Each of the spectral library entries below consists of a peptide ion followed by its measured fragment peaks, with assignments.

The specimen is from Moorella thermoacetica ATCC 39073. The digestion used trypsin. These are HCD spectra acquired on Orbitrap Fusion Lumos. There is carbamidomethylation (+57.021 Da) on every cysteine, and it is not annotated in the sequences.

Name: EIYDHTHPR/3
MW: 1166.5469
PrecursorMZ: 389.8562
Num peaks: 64
120.081 240
129.066 115
129.103 694
130.087 292
136.076 353 imm. Y
143.082 42
147.113 452
158.093 122 y1-NH3
169.134 67
175.119 999 y1
185.165 62
187.144 185
196.145 54
197.129 348
209.140 184
215.139 328 a2
237.135 116
239.114 49
243.133 60 b2
246.182 84
248.161 88
253.094 85
255.146 52 y2-NH3
258.145 70
259.141 85
272.172 213 y2
273.120 46
274.188 573
276.154 71
288.203 239
296.198 46
308.159 65
308.671 63
310.187 76
315.168 146 y5-H2O++
316.672 41
324.130 41
324.172 80 y5++
345.225 146
347.230 58
371.237 96
372.229 92
372.680 59 y6-H2O++
381.686 79 y6++
409.231 129 y3
437.215 151
460.270 53
463.216 47 y7++
466.245 58
504.239 254
510.279 234 y4
520.264 47
532.252 226
537.279 81
543.351 87
554.308 41
564.260 80
565.260 147
615.311 85
632.337 155
635.311 53
642.311 49
647.339 59 y5
678.345 70
P(correct): 99%

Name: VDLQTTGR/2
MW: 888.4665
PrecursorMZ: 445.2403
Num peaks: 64
129.103 403
130.087 193
131.118 87
136.076 290
142.069 199
144.065 91
147.113 351
149.045 91
158.093 133 y1-NH3
167.056 67
169.097 182
173.093 68
173.129 115
175.119 342 y1
178.245 74
185.165 192
187.090 614
187.108 234 a2
189.086 222
190.072 67
192.067 78
197.129 158
201.123 172
215.102 265 b2
215.136 130
225.123 83
232.141 201 y2
235.093 198
237.089 255
242.150 132 internal LQ
258.145 92
272.645 69 y5-H2O++
275.171 68
297.121 105
310.177 187 b3-H2O
315.131 73
321.156 102
333.186 215 y3
341.019 89
359.029 605
367.198 257
385.117 96
403.129 143
434.237 931 y4
438.235 115 b4-H2O
450.200 108
476.211 109
495.257 327
527.258 73
544.284 177 y5-H2O
545.269 279 y5-NH3
562.295 694 y5
589.293 102
606.291 194
624.300 377
626.305 299
658.343 72 b6
675.380 761 y6
676.334 165
755.344 207
757.343 498
772.390 85 y7-H2O
773.379 83 y7-NH3
790.400 999 y7
P(correct): 99%

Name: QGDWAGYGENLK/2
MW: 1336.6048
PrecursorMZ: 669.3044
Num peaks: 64
120.081 90
129.103 219 y1-H2O
130.087 127 y1-NH3
136.076 211 imm. Y
147.113 200 y1
157.134 501
159.092 368 imm. W
169.097 95
175.119 152
178.250 202
185.129 158
186.087 116 b2
186.124 211
187.087 79
197.092 92
214.118 659
229.119 94
235.108 81
255.145 181
268.166 87
283.104 237 b3-H2O
284.084 123 b3-NH3
285.157 181
300.156 91
301.115 261 b3
313.186 89
350.135 98 internal YGE
357.216 106 y3-NH3
374.241 177 y3
442.171 546
470.167 284 b4-NH3
477.242 421
519.277 134
540.220 89 b5-H2O
541.203 114 b5-NH3
560.304 371 y5
576.310 255
634.282 76
647.348 440
652.379 95
660.305 631 p-H2O++
666.348 199
723.366 196 y6
760.310 79 b7-H2O
776.390 566
780.389 999 y7
795.391 147
810.408 147
851.425 675 y8
896.435 368
923.460 275
924.448 102
946.373 81 b9-H2O
1007.469 115
1025.476 377
1037.494 235 y9
1038.480 355
1060.403 156 b10-H2O
1124.542 293
1135.513 79 y10-NH3
1152.536 119 y10
1153.513 492
1209.569 116
1238.594 99
P(correct): 90%